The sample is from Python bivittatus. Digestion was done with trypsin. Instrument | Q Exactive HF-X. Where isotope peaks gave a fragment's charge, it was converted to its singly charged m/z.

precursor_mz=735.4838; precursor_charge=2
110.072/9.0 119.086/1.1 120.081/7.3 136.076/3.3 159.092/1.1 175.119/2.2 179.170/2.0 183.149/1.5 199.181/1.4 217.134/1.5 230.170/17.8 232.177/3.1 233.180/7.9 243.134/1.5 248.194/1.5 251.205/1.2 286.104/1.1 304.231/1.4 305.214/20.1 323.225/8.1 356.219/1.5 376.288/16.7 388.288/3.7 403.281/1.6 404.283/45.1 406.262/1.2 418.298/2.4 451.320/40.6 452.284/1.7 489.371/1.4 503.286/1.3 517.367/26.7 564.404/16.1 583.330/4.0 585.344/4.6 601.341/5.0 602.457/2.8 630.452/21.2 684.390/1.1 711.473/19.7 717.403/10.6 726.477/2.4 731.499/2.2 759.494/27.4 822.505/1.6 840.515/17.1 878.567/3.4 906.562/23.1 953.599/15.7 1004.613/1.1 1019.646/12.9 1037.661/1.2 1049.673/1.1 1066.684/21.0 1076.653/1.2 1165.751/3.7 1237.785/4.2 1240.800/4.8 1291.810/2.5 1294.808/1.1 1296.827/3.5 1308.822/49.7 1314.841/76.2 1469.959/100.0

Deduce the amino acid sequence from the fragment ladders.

Precursor at m/z 735.4838 and 2+, hence neutral mass 1468.953 Da.

y-ion ladder, read starting at the C-terminus, from H2O plus a proton (19.018):
y1 451.320: +432.302 = K(+304.21)
y2 564.404: +113.084 = L/I
y3 711.473: +147.069 = F
y4 840.515: +129.042 = E
y5 953.599: +113.084 = L/I
y6 1066.684: +113.085 = L/I
Beyond the last y ion, up to the whole peptide (MH+): 403.28 = V with the terminal +304.21

b ions, from the N-terminus, starting at a proton (1.007):
b1 404.283: +403.276 = V with the terminal +304.21
b2 517.367: +113.084 = L/I
b3 630.452: +113.085 = L/I
b4 759.494: +129.042 = E
b5 906.562: +147.068 = F
b6 1019.646: +113.084 = L/I
The gap from the last b ion to the whole peptide (MH+, less water) is 432.30, which corresponds to K(+304.21)

The peptide matched here is [+304.2071]-VLLEFLK[+304.2071]; its mass is calculated as 1468.951 Da. Note that the steps do not separate L from I.

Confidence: 99%
Peak assignments:
120.081	F immonium
243.134	internal LE
305.214	whole tag
356.219	internal LLE
376.288	a1
404.283	b1
451.320	y1
489.371	a2
503.286	internal LLEF
517.367	b2
564.404	y2
602.457	a3
630.452	b3
711.473	y3
726.477	p-H2O(2+)
731.499	a4
759.494	b4
822.505	y4-H2O
840.515	y4
878.567	a5
906.562	b5
953.599	y5
1019.646	b6
1066.684	y6
1469.959	p